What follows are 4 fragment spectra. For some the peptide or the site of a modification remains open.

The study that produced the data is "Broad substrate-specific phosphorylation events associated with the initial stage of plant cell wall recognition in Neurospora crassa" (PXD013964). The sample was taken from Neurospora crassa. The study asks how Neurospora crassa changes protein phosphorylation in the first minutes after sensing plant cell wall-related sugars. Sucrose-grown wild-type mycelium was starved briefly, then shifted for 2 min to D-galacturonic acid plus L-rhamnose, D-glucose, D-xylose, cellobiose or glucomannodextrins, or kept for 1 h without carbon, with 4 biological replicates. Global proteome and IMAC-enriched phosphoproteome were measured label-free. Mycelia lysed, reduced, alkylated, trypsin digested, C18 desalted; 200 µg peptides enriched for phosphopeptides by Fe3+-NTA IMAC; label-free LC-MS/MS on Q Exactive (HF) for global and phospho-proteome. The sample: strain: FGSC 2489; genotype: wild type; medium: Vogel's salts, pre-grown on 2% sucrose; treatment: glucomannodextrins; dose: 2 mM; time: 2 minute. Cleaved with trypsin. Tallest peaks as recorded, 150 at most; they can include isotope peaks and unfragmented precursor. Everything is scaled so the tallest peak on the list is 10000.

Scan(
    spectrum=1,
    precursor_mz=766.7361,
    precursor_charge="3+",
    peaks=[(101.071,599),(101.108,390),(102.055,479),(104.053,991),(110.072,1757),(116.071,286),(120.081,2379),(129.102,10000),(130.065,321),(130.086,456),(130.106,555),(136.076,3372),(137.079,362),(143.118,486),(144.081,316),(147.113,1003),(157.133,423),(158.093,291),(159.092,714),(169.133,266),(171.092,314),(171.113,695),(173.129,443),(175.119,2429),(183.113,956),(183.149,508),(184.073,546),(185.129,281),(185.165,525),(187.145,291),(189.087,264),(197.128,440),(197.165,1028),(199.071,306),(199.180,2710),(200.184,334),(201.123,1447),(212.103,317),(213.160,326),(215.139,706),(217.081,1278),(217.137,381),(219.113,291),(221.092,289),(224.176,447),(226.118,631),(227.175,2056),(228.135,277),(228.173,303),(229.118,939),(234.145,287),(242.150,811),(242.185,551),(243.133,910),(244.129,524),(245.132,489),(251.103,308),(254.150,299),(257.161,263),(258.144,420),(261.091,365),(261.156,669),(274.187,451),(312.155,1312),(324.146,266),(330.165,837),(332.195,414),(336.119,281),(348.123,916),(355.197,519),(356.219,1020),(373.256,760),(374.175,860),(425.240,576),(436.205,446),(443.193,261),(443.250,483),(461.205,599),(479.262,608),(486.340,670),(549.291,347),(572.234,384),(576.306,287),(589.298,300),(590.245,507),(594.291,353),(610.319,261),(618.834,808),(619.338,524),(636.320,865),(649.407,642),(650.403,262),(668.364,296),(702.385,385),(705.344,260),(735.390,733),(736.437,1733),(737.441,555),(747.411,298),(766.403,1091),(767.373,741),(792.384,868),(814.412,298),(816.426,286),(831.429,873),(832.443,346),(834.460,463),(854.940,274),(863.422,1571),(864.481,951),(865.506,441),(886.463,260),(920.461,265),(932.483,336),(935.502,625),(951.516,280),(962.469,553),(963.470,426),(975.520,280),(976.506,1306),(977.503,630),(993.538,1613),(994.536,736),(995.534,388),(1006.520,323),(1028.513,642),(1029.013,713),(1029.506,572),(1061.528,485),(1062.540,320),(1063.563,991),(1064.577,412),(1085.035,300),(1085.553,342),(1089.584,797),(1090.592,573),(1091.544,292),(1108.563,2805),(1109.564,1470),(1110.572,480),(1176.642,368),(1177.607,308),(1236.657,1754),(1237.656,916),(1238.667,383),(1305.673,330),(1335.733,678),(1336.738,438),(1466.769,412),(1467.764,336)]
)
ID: KLSEMLEMVKDEQSYIVVR as its M+1 isotope
Confidence in the match: very high, 99%
Close rivals: n/a
Modifications: none
Monoisotopic mass: 2296.1807 Da
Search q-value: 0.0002
Protein's organism: Neurospora crassa
Assignments: 136.076: immonium Y, 1108.563: y9, 175.119: y1, 1236.657: y10, 736.437: y6, 993.538: y8, 1109.564: y9 13C, 312.155: internal-LSE-18, 976.506: y8-17, 766.403: precursor^3+, 104.053: immonium M, 1237.656: y10 13C, 348.123: internal-SEM, 831.429: b7, 374.175: internal-EML, 330.165: internal-LSE, 618.834: y10^2+, 373.256: y3, 994.536: y8 13C, 1029.013: y17^2+ 13C, 1335.733: y11, 486.340: y4, 649.407: y5, 1028.513: y17^2+, 977.503: y8-17 13C, 101.071: immonium Q, 461.205: internal-LSEM, 1029.506: y17^2+ 13C2, 737.441: y6 13C, 962.469: b8, 242.185: b2, 619.338: y10^2+ 13C, 1061.528: b9, 1110.572: y9 13C2, 102.055: immonium E, 274.187: y2, 224.176: b2-18, 1336.738: y11 13C, 963.470: b8 13C, 1466.769: y12, 101.108: a1, 995.534: y8 13C2, 702.385: b6, 1238.667: y10 13C2, 137.079: immonium Y 13C, 1467.764: y12 13C, 1062.540: b9 13C, 589.298: b5, 668.364: y11^2+, 1091.544: y9-17, 158.093: y1-17, 975.520: y8-18, 920.461: y15^2+, 257.161: y2-17, 610.319: y10-17^2+

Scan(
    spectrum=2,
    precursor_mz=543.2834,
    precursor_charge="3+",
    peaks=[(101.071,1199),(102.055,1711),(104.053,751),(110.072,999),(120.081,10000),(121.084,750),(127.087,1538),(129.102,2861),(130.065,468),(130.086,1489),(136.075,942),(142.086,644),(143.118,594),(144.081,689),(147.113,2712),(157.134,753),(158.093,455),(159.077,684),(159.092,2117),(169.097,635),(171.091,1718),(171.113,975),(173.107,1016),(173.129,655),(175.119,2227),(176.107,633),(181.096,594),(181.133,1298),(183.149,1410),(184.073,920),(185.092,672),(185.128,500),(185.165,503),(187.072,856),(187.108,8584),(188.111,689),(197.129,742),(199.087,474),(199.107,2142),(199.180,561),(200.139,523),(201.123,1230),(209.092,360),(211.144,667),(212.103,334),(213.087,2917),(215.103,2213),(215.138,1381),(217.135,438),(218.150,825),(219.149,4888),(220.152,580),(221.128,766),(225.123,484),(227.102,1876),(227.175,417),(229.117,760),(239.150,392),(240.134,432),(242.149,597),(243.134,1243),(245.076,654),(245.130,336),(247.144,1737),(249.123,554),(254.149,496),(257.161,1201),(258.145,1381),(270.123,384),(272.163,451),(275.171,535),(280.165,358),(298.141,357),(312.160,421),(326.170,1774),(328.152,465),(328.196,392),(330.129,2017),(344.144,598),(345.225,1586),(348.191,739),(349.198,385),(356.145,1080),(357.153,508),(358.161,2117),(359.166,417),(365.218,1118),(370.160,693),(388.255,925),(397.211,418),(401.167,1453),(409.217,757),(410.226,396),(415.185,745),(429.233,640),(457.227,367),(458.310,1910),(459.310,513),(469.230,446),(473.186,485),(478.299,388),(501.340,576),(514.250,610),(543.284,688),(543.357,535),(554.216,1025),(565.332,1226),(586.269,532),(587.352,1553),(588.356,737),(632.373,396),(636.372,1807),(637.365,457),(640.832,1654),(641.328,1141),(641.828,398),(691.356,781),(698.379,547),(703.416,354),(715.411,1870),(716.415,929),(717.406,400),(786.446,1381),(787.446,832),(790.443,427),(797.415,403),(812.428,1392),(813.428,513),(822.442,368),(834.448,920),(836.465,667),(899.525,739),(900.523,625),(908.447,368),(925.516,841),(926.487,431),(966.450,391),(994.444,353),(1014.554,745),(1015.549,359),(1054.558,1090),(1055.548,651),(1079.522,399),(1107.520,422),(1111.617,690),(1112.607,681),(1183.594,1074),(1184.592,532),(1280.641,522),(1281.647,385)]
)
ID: unknown

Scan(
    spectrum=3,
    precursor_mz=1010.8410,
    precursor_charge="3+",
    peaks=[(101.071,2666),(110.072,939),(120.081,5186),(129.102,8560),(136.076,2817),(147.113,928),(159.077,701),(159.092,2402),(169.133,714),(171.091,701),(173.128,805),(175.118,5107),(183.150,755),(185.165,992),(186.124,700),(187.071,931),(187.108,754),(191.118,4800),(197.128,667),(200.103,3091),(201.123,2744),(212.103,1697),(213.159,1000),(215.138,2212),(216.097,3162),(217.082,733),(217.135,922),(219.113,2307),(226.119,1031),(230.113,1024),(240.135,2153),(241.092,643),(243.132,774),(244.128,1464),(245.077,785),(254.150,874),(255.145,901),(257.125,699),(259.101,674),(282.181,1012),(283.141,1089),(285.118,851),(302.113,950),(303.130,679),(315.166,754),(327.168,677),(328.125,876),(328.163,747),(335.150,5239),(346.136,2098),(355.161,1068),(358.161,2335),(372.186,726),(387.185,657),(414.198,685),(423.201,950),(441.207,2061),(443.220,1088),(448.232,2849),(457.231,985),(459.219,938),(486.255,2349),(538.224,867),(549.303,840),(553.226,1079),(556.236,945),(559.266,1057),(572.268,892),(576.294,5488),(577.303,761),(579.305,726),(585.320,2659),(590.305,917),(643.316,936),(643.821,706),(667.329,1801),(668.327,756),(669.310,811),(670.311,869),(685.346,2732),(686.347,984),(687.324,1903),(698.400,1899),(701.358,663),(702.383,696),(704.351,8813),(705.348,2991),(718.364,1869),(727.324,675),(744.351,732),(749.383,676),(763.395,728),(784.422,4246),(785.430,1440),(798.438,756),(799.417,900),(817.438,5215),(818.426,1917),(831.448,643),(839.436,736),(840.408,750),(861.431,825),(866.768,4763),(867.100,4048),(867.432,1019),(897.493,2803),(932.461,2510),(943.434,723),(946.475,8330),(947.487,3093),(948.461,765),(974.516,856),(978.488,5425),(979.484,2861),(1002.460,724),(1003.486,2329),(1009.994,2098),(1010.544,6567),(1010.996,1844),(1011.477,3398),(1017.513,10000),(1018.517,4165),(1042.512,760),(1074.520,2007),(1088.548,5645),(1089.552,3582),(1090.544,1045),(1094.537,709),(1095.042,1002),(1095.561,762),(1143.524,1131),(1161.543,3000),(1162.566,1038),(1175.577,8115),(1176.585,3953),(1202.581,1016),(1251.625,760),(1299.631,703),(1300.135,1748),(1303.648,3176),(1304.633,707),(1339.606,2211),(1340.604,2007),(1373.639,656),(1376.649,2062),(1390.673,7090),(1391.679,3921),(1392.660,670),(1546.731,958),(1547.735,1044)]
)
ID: none found

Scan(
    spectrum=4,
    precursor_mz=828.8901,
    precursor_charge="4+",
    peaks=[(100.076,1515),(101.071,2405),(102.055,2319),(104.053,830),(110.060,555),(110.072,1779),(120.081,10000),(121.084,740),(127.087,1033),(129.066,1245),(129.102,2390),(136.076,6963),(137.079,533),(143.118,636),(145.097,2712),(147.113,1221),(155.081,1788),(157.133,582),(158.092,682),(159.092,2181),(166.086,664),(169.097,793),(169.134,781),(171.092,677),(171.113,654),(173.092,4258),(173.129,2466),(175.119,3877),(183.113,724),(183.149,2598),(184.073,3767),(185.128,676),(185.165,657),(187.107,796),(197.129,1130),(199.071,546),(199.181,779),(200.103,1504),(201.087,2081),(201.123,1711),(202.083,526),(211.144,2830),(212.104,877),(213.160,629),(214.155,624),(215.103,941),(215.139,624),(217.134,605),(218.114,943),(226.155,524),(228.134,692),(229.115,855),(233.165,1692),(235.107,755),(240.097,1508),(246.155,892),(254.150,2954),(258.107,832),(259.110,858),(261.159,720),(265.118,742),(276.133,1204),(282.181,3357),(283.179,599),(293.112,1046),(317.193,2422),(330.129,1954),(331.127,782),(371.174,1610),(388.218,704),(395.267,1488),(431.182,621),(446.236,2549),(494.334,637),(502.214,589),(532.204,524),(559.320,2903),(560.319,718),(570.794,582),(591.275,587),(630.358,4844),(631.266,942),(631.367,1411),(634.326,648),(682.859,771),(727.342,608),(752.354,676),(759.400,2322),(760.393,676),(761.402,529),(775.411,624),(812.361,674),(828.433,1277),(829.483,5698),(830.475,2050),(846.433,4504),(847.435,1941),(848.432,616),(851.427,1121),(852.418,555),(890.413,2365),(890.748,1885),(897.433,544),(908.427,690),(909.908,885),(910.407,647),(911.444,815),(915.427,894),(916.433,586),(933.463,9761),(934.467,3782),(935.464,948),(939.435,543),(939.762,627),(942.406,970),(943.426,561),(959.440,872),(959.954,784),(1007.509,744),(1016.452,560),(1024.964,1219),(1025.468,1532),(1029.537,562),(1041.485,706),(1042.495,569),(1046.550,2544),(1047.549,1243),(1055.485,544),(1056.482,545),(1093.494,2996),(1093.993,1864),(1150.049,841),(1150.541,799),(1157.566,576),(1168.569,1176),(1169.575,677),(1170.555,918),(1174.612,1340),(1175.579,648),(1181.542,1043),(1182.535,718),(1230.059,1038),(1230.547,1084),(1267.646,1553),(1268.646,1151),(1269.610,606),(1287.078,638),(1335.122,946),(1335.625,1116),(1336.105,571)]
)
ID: ATVDDFPLC[+57.0215]IHM[+15.9949]VSNEYEQLSSEALEAAR as its M+1 isotope
Confidence in the match: high, 85%
Close rivals: ATVDDFPLC[+57.0215]IHM[+15.9949]VSN[+0.9840]EYEQLSSEALEAAR, very low, 5%
Deamidation and a 13C precursor both add about 1 Da.
Modifications: carbamidomethylation on C9 and oxidation on M12
Monoisotopic mass: 3310.5122 Da
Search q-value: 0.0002
Protein's organism: Neurospora crassa
Assignments for the leading candidate: 120.081: immonium F, 933.463: y9, 136.076: immonium Y, 630.358: y6, 846.433: y8, 173.092: b2, 175.119: y1, 934.467: y9 13C, 184.073: internal-SN-18, 254.150: b3-18, 559.320: y5, 211.144: internal-PL, 145.097: a2, 183.149: internal-PL-28, 446.236: y4, 1046.550: y10, 173.129: internal-TV-28, 317.193: y3, 101.071: immonium Q, 890.413: y16-17^2+, 759.400: y7, 102.055: immonium E, 201.087: internal-EA, 330.129: internal-VDD, 847.435: y8 13C, 155.081: b2-18, 110.072: immonium H, 201.123: internal-TV, 371.174: internal-PLC[+57.0215], 240.097: internal-EQ-18, 631.367: y6 13C, 1174.612: y11, 1047.549: y10 13C, 293.112: internal-EY, 935.464: y9 13C2, 631.266: b6-18, 215.103: internal-VD, 246.155: y2, 258.107: internal-EQ, 104.053: immonium M, 187.107: internal-VS, 169.097: internal-VS-18, 331.127: internal-SNE, 265.118: internal-EY-28, 121.084: immonium F 13C, 183.113: internal-TV-18, 560.319: y5 13C, 158.092: y1-17, 185.128: internal-AL, 848.432: y8 13C2, 727.342: y19^3+, 502.214: b5, 157.133: internal-AL-28, 137.079: immonium Y 13C, 202.083: internal-SN